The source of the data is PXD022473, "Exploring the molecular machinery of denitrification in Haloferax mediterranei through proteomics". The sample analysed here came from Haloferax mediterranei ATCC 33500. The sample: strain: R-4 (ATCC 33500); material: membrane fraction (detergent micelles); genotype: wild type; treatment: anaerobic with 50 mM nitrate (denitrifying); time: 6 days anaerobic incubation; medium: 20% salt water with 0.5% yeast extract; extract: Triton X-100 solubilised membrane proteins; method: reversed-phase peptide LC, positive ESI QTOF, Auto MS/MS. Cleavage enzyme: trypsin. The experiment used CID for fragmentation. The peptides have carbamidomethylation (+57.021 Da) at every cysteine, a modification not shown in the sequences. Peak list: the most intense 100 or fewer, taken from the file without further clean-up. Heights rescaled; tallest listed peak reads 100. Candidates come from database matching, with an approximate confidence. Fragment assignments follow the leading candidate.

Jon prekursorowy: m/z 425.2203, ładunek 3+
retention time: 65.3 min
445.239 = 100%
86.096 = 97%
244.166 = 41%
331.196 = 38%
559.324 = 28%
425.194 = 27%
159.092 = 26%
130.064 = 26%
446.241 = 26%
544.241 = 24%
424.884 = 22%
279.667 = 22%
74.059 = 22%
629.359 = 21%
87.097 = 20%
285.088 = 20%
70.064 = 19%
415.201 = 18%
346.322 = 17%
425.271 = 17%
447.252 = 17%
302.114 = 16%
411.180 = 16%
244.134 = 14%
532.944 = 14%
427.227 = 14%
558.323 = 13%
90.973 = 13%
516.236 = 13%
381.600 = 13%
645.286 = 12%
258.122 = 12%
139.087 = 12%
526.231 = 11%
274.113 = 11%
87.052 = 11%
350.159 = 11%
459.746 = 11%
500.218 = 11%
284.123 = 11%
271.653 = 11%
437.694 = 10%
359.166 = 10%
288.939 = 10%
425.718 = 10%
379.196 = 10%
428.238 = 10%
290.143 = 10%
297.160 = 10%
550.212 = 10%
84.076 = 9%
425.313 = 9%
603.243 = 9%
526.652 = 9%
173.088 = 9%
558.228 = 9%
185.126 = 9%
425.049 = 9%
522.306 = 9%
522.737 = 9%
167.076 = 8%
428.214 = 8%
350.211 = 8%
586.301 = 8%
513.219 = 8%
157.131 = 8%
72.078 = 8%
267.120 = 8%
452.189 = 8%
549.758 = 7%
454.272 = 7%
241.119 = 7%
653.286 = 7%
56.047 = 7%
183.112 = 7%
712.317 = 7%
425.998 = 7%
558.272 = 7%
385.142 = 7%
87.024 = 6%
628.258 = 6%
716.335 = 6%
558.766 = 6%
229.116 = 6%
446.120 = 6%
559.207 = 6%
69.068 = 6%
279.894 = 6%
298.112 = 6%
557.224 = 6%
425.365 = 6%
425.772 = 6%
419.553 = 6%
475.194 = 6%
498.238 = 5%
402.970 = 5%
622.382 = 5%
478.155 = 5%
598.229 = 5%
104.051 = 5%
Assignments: y4 (445.239), L/I immonium (86.096), y2 (244.166), y3 (331.196), W immonium (159.092), y4+i (446.241), b4 (544.241), y5(2+) (279.667), y1(2+) (74.059), y6 (629.359), P immonium (70.064), b3 (415.201), b2 (302.114), y4-H2O (427.227), y5 (558.323), b5 (645.286), b4-H2O (526.231), y4-NH3 (428.214), b6 (716.335), DI internal (229.116)
What it could be:
1. WDIETAINSPK 99%
Molecular formula: C57H88N14O19; Precursor error: +3.2 ppm; Explained intensity: 40%; Bond coverage: 9 of 10; Protein match: Nitrous-oxide reductase (nosZ, I3R9L6); Residues: 437-447; Species: Haloferax mediterranei; Observed mass: 1272.639 Da; Order taken from the database: W1-D2